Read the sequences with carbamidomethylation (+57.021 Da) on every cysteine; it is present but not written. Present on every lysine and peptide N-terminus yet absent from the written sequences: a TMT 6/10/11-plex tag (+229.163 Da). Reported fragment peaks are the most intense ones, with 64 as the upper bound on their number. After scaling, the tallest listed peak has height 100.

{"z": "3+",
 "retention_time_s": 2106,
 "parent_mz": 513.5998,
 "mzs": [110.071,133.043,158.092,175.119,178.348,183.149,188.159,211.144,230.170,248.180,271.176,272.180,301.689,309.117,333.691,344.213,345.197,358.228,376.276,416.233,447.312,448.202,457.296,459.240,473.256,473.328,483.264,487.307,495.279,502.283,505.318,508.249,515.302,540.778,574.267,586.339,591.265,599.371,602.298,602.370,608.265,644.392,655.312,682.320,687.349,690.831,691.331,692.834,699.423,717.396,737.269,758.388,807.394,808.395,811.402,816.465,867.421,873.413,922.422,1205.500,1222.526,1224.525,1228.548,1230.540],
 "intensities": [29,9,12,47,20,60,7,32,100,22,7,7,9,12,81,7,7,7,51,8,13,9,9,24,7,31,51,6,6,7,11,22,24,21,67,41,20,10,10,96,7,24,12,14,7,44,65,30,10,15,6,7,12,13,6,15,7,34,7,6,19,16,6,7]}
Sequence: NDDIADGNPK with a sodium ion in place of a proton (+21.982 Da); the site is not settled
Reliability: very likely
Fragment ions: 230.170 is cleaved tag, 344.213 is b1+, 376.276 is y1+, 459.240 is b2+, 473.328 is y2+, 483.264 is y7++, 540.778 is y8++, 574.267 is b3+, 644.392 is y4+, 687.349 is b4+, 758.388 is b5+

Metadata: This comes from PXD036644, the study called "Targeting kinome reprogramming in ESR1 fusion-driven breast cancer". Species listed for the study: Homo sapiens and Mus musculus. Experimental condition: material: patient-derived xenograft tumor; clinical group: ER-positive breast cancer; fraction: 05. The proteins had been digested by trypsin. Acquired on LTQ Orbitrap with HCD.